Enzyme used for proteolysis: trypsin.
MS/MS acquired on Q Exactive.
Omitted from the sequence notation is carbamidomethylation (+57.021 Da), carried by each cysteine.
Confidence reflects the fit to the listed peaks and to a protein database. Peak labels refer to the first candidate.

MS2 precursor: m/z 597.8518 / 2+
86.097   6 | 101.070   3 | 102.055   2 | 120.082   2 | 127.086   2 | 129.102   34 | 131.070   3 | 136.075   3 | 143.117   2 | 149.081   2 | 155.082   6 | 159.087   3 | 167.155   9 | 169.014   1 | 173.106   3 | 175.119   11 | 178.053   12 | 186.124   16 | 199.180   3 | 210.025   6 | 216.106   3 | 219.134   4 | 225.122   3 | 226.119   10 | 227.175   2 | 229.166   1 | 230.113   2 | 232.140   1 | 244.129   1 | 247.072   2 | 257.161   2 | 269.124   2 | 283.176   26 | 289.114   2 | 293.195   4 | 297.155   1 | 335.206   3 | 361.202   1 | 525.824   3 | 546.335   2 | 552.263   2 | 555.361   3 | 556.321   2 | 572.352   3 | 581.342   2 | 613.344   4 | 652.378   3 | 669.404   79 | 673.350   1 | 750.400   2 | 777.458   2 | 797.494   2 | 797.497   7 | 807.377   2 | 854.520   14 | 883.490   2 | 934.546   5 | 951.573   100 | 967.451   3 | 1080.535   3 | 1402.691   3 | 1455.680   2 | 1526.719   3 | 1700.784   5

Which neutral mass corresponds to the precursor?
1193.689 Da, calculated as (m/z − 1.00728) × 2.

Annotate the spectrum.
86.10 immonium L/I; 127.09 PG-CO internal; 155.08 PG internal; 175.12 y1; 186.12 GK internal; 199.18 LL-CO internal; 226.12 b3-H2O; 227.18 LL internal; 244.13 b3; 269.12 PGN internal; 283.18 PGK internal; 335.21 y6²⁺; 525.82 y10²⁺; 572.35 y5; 652.38 y6-NH3; 669.40 y6; 797.50 y7; 854.52 y8; 934.55 y9-NH3; 951.57 y9

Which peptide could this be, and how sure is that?
  GSVPGKPGNLLR (99%)